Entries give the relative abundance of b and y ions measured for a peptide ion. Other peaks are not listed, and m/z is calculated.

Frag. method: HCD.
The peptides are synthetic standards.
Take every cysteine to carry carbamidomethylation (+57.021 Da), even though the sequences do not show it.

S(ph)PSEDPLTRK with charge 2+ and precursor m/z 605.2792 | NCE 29
#1 147.113|7 "y1"
#2 265.058|10 "b2"
#3 303.214|4 "y2"
#4 307.703|5 "y5++"
#5 352.090|3 "b3"
#6 365.216|3 "y6++"
#7 404.262|7 "y3"
#8 429.738|5 "y7++"
#9 473.254|41 "y8++"
#10 517.346|3 "y4"
#11 521.780|92 "y9++"
#12 596.160|8 "b5"
#13 614.398|100 "y5"
#14 729.425|26 "y6"
#15 858.468|38 "y7"
#16 945.500|12 "y8"

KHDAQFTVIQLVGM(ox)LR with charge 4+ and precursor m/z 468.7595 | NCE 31
#1 175.119|7 "y1"
#2 266.161|2 "b2"
#3 288.203|5 "y2"
#4 296.168|5 "y5++"
#5 381.188|2 "b3"
#6 414.704|17 "b7++"
#7 435.238|5 "y3"
#8 452.225|2 "b4"
#9 464.238|43 "b8++"
#10 492.260|100 "y4"
#11 520.780|19 "b9++"
#12 580.284|6 "b5"
#13 584.809|18 "b10++"
#14 591.328|52 "y5"
#15 704.412|25 "y6"
#16 727.352|4 "b6"
#17 828.400|14 "b7"
#18 832.471|3 "y7"
#19 927.468|50 "b8"
#20 1040.552|12 "b9"
#21 1168.611|5 "b10"

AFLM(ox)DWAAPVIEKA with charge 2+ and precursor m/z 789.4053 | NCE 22
#1 218.150|23 "y2"
#2 219.113|29 "b2"
#3 332.197|21 "b3"
#4 347.193|32 "y3"
#5 460.277|27 "y4"
#6 479.232|21 "b4"
#7 623.810|15 "y11++"
#8 656.398|91 "y6"
#9 680.352|100 "y12++"
#10 727.435|42 "y7"
#11 744.881|33 "b13++"
#12 798.472|60 "y8"
#13 851.376|46 "b7"
#14 922.413|56 "b8"
#15 984.551|22 "y9"
#16 1099.578|35 "y10"
#17 1118.534|19 "b10"
#18 1231.618|22 "b11"
#19 1246.614|26 "y11"
#20 1360.661|20 "b12"

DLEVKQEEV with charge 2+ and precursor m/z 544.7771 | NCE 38
#1 118.086|27 "y1"
#2 229.118|100 "b2"
#3 247.129|9 "y2"
#4 358.161|35 "b3"
#5 457.229|5 "b4"
#6 504.230|5 "y4"
#7 632.325|23 "y5"
#8 713.383|9 "b6"
#9 731.393|9 "y6"
#10 842.425|10 "b7"
#11 860.436|5 "y7"

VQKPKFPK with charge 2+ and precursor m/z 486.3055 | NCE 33
#1 147.113|39 "y1"
#2 228.134|40 "b2"
#3 244.166|71 "y2"
#4 356.229|3 "b3"
#5 391.234|40 "y3"
#6 436.771|6 "y7++"
#7 519.329|10 "y4"
#8 616.382|100 "y5"
#9 728.445|11 "b6"
#10 744.477|92 "y6"
#11 872.535|9 "y7"

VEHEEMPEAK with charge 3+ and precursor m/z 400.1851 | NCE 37
#1 147.113|49 "y1"
#2 218.150|100 "y2"
#3 222.626|17 "y4++"
#4 229.118|2 "b2"
#5 248.114|2 "b4++"
#6 312.635|3 "b5++"
#7 347.193|17 "y3"
#8 366.177|56 "b3"
#9 444.245|75 "y4"
#10 485.719|3 "y8++"
#11 495.220|43 "b4"
#12 575.286|5 "y5"
#13 624.262|36 "b5"
#14 704.328|2 "y6"
#15 755.303|2 "b6"
#16 833.371|4 "y7"

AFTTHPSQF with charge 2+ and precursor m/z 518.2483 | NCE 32
#1 166.086|74 "y1"
#2 219.113|50 "b2"
#3 294.145|13 "y2"
#4 320.160|5 "b3"
#5 381.177|6 "y3"
#6 478.230|82 "y4"
#7 558.267|19 "b5"
#8 615.289|16 "y5"
#9 716.336|16 "y6"
#10 742.352|8 "b7"
#11 817.384|100 "y7"
#12 870.410|14 "b8"
#13 964.452|10 "y8"

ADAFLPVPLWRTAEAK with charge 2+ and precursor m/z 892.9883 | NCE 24
#1 147.113|4 "y1"
#2 218.150|14 "y2"
#3 258.108|12 "b3"
#4 347.193|2 "y3"
#5 405.177|35 "b4"
#6 418.230|1 "y4"
#7 518.261|35 "b5"
#8 519.277|4 "y5"
#9 536.301|7 "y9++"
#10 615.314|4 "b6"
#11 634.362|56 "y11++"
#12 675.378|3 "y6"
#13 690.904|22 "y12++"
#14 714.382|9 "b7"
#15 764.438|7 "y13++"
#16 784.417|2 "b14++"
#17 799.956|64 "y14++"
#18 819.936|3 "b15++"
#19 857.470|1 "y15++"
#20 861.458|4 "y7"
#21 924.519|1 "b9"
#22 1071.595|39 "y9"
#23 1170.663|4 "y10"
#24 1267.716|100 "y11"
#25 1367.747|1 "b12"
#26 1380.800|6 "y12"
#27 1438.784|2 "b13"
#28 1567.827|8 "b14"
#29 1638.864|3 "b15"

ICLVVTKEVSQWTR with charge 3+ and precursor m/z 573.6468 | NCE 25
#1 274.122|33 "b2"
#2 387.206|12 "b3"
#3 462.246|3 "y3"
#4 472.268|4 "b8++"
#5 486.274|4 "b4"
#6 517.275|3 "y8++"
#7 567.799|8 "y9++"
#8 590.305|3 "y4"
#9 617.333|24 "y10++"
#10 666.867|37 "y11++"
#11 677.337|9 "y5"
#12 723.409|100 "y12++"
#13 776.405|4 "y6"
#14 803.424|46 "y13++"
#15 905.448|5 "y7"
#16 1033.542|1 "y8"
#17 1134.590|2 "y9"

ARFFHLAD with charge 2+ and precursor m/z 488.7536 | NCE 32
#1 134.045|3 "y1"
#2 205.082|8 "y2"
#3 228.146|3 "b2"
#4 318.166|2 "y3"
#5 330.174|82 "b5++"
#6 375.214|3 "b3"
#7 386.716|21 "b6++"
#8 422.235|8 "b7++"
#9 455.225|1 "y4"
#10 522.282|32 "b4"
#11 659.341|100 "b5"
#12 772.425|4 "b6"